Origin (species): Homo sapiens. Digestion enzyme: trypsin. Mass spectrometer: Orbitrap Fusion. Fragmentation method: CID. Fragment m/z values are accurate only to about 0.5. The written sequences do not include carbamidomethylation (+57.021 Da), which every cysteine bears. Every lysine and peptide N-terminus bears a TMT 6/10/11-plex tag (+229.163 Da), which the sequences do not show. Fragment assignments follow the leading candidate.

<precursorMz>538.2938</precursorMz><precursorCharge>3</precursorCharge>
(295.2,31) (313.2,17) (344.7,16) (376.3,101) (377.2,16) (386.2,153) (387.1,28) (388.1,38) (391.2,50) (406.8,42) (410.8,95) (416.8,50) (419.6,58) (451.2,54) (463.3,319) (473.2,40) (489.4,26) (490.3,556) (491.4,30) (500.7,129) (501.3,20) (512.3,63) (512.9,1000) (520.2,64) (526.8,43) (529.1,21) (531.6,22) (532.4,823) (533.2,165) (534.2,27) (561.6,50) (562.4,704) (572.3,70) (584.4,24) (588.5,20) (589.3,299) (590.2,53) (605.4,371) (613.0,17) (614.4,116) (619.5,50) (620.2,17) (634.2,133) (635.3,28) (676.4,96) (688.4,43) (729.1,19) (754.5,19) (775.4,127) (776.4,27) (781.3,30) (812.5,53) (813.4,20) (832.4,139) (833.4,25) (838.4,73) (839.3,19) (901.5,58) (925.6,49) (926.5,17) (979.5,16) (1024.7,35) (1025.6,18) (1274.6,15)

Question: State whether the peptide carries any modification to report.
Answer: None to report.

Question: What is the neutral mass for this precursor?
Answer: The expression (m/z − 1.00728) × 3 evaluates to 1611.860 Da.

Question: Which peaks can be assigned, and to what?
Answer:
386.2: y3
533.2: y4
634.2: y5
781.3: y6
391.2: y6^2
838.4: y7
419.6: y7^2
562.4: y10^2
676.4: b4
775.4: b5
832.4: b6
416.8: b6^2
979.5: b7
614.4: b9^2
410.8: y7-H2O^2
490.3: b2 or b7^2
605.4: b3 or b9-H2O^2
532.4: parent-H2O^3
387.1: y3+i
534.2: y4+i
635.3: y5+i
776.4: b5+i
833.4: b6+i
839.3: y7+i

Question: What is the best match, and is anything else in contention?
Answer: IFDAVGFTFPNR 99%

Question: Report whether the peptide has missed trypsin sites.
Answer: It has none.

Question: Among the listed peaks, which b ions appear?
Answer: b4, b5, b6, b7 and b9.

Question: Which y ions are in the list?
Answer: y3, y4, y5, y6, y7 and y10.